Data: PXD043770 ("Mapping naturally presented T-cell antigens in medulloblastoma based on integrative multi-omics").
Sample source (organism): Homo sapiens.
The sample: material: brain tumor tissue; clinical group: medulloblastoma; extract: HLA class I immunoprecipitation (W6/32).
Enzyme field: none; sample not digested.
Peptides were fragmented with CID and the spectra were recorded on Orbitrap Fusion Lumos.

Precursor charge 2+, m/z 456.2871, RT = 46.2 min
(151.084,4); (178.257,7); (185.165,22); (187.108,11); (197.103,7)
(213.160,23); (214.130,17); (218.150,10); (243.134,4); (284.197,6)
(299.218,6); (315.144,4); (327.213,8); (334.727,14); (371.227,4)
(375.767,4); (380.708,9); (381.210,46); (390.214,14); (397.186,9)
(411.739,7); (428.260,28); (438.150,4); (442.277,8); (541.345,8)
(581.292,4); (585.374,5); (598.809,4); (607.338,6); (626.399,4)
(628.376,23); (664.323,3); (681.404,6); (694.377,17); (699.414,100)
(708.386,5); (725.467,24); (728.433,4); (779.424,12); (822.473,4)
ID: LVASVRVPA (0.99)
Formula: C41H74N12O11
Calculated monoisotopic mass: 910.5600 Da
Error: -0.4 ppm
Bonds covered: 6 of 8
Residues the ladder does not order: L1-V2, P8-A9
Peak labels:
185.165	a2
187.108	y2
213.160	b2
284.197	b3
371.227	b4
442.277	y4
541.345	y5
626.399	b6
628.376	y6
681.404	y7-18
699.414	y7
725.467	b7